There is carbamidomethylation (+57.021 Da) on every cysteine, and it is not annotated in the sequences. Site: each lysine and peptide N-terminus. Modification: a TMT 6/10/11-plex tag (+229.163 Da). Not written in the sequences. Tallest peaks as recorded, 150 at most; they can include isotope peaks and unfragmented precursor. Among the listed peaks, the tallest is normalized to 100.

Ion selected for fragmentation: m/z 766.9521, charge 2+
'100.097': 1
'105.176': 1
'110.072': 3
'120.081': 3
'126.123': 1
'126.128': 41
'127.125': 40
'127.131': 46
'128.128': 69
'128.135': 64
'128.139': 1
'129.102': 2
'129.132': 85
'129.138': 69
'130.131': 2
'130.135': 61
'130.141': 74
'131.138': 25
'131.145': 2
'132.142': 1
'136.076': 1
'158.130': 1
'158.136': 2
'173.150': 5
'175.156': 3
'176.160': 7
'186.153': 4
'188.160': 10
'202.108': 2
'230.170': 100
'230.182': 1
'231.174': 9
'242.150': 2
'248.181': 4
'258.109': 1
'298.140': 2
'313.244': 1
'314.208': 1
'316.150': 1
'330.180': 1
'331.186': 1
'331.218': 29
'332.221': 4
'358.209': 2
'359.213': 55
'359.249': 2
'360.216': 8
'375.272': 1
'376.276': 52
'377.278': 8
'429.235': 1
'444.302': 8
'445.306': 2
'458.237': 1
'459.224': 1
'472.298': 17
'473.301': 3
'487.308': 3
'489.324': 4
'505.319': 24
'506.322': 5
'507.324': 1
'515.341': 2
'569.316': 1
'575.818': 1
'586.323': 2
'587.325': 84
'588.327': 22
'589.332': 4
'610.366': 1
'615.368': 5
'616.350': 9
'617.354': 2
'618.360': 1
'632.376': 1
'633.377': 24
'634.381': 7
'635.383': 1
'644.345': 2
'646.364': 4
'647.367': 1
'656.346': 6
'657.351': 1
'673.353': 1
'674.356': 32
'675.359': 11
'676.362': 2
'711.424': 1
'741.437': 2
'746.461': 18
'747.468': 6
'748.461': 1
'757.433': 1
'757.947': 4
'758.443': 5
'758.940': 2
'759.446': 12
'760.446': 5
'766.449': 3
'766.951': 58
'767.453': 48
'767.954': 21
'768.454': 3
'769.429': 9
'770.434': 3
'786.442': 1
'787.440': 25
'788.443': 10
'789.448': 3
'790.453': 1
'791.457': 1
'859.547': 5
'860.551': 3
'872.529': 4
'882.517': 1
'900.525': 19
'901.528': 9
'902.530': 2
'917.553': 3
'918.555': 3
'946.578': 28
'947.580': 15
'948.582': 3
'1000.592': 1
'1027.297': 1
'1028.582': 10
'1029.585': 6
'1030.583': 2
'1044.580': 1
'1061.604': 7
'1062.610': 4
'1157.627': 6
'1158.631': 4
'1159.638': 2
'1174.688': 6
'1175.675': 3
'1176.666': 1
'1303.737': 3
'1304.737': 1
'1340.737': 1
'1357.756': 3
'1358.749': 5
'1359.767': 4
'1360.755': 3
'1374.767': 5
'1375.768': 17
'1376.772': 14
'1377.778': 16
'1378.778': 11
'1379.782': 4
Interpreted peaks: 376.276 (y1 +K), 505.319 (y2 +E), 633.377 (y3 +Q), 746.461 (y4 +L), 859.547 (y5 +L), 946.578 (y6 +S), 1061.604 (y7 +D), 1174.688 (y8 +L), 359.213 (b1 +E), 472.298 (b2 +L), 587.325 (b3 +D), 674.356 (b4 +S), 787.440 (b5 +L), 900.525 (b6 +L), 1028.582 (b7 +Q), 1157.627 (b8 +E), 359.249 (y1-NH3), 487.308 (y2-H2O), 615.368 (y3-H2O), 616.350 (y3-NH3), 1044.580 (y7-NH3), 569.316 (b3-H2O), 656.346 (b4-H2O), 769.429 (b5-H2O), 882.517 (b6-H2O), 331.218 (a1), 444.302 (a2), 646.364 (a4), 759.446 (a5), 872.529 (a6), 1000.592 (a7), 757.947 (parent-H2O²⁺), 758.443 (parent-NH3²⁺), 766.951 (parent²⁺), 242.150 (int LQ), 258.109 (int QE), 298.140 (int LDS-H2O), 314.208 (int SLL), 316.150 (int LDS), 429.235 (int LDSL), 230.170 (whole tag), 126.123 (reporter), 126.128 (reporter), 127.125 (reporter), 127.131 (reporter), 128.128 (reporter), 128.135 (reporter), 128.139 (reporter), 129.132 (reporter), 129.138 (reporter), 130.131 (reporter), 130.135 (reporter), 130.141 (reporter), 131.138 (reporter), 131.145 (reporter), 132.142 (reporter isotope), 231.174 (whole tag isotope), 332.221 (a1 isotope), 360.216 (b1 isotope), 377.278 (y1 isotope), 445.306 (a2 isotope), 473.301 (b2 isotope), 506.322 (y2 isotope), 507.324 (y2 2nd isotope), 588.327 (b3 isotope), 589.332 (b3 2nd isotope), 617.354 (y3-NH3 isotope), 618.360 (y3-NH3 2nd isotope), 634.381 (y3 isotope), 635.383 (y3 2nd isotope), 647.367 (a4 isotope), 657.351 (b4-H2O isotope), 675.359 (b4 isotope), 676.362 (b4 2nd isotope), 747.468 (y4 isotope), 758.940 (parent-NH3²⁺ isotope), 760.446 (a5 isotope), 767.453 (parent²⁺ isotope), 767.954 (parent²⁺ 2nd isotope), 768.454 (parent²⁺ 3rd isotope), 770.434 (b5-H2O isotope), 788.443 (b5 isotope), 789.448 (b5 2nd isotope), 790.453 (b5 3rd isotope), 860.551 (y5 isotope), 901.528 (b6 isotope), 902.530 (b6 2nd isotope), 947.580 (y6 isotope), 948.582 (y6 2nd isotope), 1029.585 (b7 isotope), 1030.583 (b7 2nd isotope), 1062.610 (y7 isotope), 1158.631 (b8 isotope), 1159.638 (b8 2nd isotope)
Plausible peptides:
  ELDSLLQEK: 0.99
Modified residues: only the fixed ones | Molecular formula: C62[13C]8H119N13[15N]2O22 | Precursor mass error: +2.2 ppm | Share of listed intensity explained: 89% | Source protein: ATP-dependent DNA/RNA helicase DHX36 (Dhx36, Q8VHK9) | Taxon: Mus musculus | Order not shown by the fragments: none

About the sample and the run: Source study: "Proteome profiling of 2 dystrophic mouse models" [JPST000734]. Sample from Mus musculus. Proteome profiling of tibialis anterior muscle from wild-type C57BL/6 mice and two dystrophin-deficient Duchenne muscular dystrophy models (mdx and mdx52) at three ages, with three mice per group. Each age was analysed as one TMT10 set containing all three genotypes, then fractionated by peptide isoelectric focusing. Experimental condition: strain: C57BL/6 background; material: tibialis anterior muscle; health: mixed: healthy and Duchenne muscular dystrophy models; multiplexed genotypes: wild type, mdx, mdx52 (3 mice each); fraction: IEF fraction 24. Proteolysis was carried out with trypsin. Tandem mass spectra were obtained on Q Exactive by means of HCD fragmentation.